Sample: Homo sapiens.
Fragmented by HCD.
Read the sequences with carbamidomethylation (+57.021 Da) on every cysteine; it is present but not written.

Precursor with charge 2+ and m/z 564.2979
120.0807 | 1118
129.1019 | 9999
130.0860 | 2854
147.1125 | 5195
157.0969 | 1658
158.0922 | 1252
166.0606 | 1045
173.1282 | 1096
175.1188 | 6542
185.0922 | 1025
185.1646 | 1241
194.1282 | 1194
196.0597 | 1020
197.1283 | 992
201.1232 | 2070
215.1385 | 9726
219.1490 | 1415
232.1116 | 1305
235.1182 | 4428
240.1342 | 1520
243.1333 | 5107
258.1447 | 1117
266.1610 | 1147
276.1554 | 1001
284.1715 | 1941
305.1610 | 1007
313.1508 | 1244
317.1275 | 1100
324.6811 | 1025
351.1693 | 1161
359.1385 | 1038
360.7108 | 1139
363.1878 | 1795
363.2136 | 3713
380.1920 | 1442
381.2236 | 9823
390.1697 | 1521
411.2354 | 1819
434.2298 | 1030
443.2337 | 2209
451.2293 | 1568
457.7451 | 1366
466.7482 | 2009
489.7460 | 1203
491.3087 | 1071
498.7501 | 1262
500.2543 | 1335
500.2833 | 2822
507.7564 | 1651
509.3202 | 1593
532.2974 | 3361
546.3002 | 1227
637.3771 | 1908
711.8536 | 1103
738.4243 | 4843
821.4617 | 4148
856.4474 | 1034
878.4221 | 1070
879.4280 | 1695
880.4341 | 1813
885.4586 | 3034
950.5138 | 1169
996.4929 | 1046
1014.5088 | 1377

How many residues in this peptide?
It has 9 residues.

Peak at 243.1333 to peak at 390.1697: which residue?
Gap 147.0364: methionine (M) with oxidation, residue mass 147.0354.

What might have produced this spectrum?
LEM[+15.9949]TQKPHK
P(correct): 99%
Could also be: none close

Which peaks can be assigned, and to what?
129.1019	y1-18
130.0860	y1-17
147.1125	y1
215.1385	a2
235.1182	int PH
243.1333	b2
266.1610	y2-18
284.1715	y2
360.7108	y6-18^2+
363.2136	y3-18
381.2236	y3
390.1697	b3
411.2354	y7-64^2+
434.2298	y7-18^2+
443.2337	y7^2+
491.3087	y4-18
498.7501	y8-18^2+
507.7564	y8^2+
509.3202	y4
532.2974	prec-64^2+
637.3771	y5
738.4243	y6
821.4617	y7-64
885.4586	y7
996.4929	y8-18
1014.5088	y8

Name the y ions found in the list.
y1, y2, y3, y4, y5, y6, y7 and y8.

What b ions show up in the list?
b2 and b3.